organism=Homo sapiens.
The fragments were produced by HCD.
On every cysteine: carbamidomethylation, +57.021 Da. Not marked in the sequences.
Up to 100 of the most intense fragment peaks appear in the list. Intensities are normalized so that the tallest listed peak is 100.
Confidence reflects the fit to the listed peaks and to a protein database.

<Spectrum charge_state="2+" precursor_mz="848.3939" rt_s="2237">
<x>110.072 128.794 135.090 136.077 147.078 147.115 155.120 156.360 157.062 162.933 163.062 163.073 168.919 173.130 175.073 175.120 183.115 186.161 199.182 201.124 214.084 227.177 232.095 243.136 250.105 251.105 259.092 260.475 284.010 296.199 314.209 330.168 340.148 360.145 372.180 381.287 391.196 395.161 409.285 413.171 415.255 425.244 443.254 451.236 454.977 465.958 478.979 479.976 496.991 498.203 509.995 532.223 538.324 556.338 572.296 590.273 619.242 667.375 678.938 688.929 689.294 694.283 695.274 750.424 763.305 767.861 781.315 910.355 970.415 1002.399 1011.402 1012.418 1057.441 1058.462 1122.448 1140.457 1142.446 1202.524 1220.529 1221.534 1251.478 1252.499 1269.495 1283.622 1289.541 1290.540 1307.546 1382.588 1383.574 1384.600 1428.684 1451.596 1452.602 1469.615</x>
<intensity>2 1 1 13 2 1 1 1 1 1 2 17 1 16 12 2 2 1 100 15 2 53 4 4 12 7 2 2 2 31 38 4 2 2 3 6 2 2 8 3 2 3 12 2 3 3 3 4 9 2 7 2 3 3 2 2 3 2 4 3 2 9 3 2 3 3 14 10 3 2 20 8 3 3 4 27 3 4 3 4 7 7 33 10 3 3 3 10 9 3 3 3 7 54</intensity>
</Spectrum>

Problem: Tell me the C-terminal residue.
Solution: G, that is, glycine.

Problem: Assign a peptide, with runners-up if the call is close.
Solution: ILSLEETESHGSYSSG
Certainty: very high

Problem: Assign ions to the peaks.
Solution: 110.07: Imm-H | 136.08: Imm-Y | 147.08: int. SS-CO | 157.06: int. SS-H2O | 163.07: y2 | 173.13: int. LS-CO | 175.07: int. SS | 183.12: int. LS-H2O | 199.18: a2 | 201.12: int. LS | 227.18: b2 | 232.10: y3-H2O | 243.14: int. LE | 250.11: y3 | 251.11: int. SY | 259.09: int. EE | 296.20: b3-H2O | 314.21: b3 | 330.17: int. SLE | 360.15: int. EET | 372.18: int. LEE | 395.16: y4-H2O | 409.29: b4-H2O | 413.17: y4 | 443.25: int. LSLE | 538.32: b5-H2O | 556.34: b5 | 667.38: b6-H2O | 694.28: y7 | 763.31: y8-H2O | 781.32: y8 | 910.36: y9 | 1011.40: y10 | 1122.45: y11-H2O | 1140.46: y11 | 1251.48: y12-H2O | 1269.50: y12 | 1283.62: b12 | 1382.59: y13 | 1428.68: b13-H2O | 1451.60: y14-H2O | 1469.62: y14

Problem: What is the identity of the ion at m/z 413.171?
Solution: Identity of m/z 413.171: y4 - the last 4 residues (YSSG), charge 1+.

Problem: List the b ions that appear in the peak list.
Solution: b2, b3, b5 and b12.